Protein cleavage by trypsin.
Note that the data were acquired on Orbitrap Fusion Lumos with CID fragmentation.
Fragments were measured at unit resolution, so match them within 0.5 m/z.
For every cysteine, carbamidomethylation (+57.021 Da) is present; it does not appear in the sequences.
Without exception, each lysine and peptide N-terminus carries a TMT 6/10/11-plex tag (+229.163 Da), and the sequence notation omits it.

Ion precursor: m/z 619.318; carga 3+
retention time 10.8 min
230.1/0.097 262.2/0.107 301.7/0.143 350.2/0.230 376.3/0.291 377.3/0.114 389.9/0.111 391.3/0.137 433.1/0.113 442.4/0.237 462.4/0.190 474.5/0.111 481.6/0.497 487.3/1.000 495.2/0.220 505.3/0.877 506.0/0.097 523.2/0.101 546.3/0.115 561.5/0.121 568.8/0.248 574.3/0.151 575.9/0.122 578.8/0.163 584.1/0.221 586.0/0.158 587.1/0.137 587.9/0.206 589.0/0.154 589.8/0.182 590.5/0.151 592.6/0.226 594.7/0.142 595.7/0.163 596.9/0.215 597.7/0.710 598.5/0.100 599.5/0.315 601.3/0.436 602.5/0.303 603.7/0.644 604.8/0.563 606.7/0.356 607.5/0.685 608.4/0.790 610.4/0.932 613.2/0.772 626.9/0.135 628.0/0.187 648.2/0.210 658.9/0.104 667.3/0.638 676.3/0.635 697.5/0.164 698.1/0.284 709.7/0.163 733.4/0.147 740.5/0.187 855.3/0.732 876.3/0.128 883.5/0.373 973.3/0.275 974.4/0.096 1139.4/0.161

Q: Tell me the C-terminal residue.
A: R (arginine).

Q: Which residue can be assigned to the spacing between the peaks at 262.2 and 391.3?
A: The match is glutamate (E): gap 129.1, residue mass 129.0.

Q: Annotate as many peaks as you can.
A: 262.2 y2 +SR, 391.3 y3 +E, 462.4 y4 +A, 648.2 y5 +W, 876.3 y7 +EV, 973.3 y8 +P, 487.3 y8(2+), 628.0 y11(2+) +PPS, 676.3 y12(2+) +P, 505.3 b3 +STS, 602.5 b4 +P, 883.5 b7 +PPS, 442.4 b7(2+), 698.1 b11(2+), 733.4 b12(2+) +A, 546.3 b9-H2O(2+), 613.2 parent-H2O(3+), 974.4 y8 iso1

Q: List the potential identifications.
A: STSPPPSPEVWAESR (prob. 0.99)

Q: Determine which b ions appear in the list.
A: b3, b4, b7, b11 and b12.

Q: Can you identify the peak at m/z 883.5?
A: m/z 883.5: b7, the first 7 residues (STSPPPS), charge 1+.

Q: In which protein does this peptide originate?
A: Dematin (Dmtn, Q9WV69), residues 90 to 104.